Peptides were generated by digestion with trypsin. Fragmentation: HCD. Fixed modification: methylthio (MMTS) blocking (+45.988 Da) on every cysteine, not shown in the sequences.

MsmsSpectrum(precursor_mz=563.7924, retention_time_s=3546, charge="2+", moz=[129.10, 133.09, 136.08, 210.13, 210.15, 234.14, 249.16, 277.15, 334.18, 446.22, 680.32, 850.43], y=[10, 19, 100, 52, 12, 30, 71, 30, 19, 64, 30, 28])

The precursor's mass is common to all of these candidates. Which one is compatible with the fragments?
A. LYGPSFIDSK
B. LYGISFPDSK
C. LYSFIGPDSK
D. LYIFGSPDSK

Answer: B

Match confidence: almost certain
What each peak is: 129.10 y(1)-H2O, 136.08 immonium Y, 234.14 y(2), 249.16 a(2), 277.15 b(2), 334.18 b(3), 446.22 y(4), 680.32 y(6), 850.43 y(8)